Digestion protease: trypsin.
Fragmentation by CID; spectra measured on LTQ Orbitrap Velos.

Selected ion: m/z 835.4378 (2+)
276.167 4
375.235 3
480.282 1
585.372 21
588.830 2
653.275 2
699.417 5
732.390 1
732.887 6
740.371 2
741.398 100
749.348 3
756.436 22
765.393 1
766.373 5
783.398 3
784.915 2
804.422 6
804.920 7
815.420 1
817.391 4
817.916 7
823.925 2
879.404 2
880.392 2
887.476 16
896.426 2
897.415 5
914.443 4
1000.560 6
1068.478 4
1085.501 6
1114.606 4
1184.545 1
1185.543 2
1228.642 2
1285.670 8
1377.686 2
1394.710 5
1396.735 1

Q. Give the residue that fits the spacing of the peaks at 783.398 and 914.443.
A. A gap of 131.045 fits methionine (M), residue mass 131.040.

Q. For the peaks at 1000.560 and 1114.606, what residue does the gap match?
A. The difference is 114.046, which corresponds to asparagine (N), residue mass 114.043.

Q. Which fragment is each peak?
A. 276.167: y2, 375.235: y3, 585.372: y5, 699.417: y6, 756.436: y7, 887.476: y8, 1000.560: y9, 1114.606: y10, 1228.642: y11, 1285.670: y12, 741.398: y14^2+, 784.915: y15^2+, 783.398: b8, 914.443: b9, 1085.501: b11, 1394.710: b14, 732.390: y14-18^2+, 732.887: y14-17^2+, 765.393: b8-18, 766.373: b8-17, 896.426: b9-18, 897.415: b9-17, 1068.478: b11-17, 1377.686: b14-17

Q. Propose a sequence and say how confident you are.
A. TSPVGNNLMGNPLVTR (almost certain, 99%)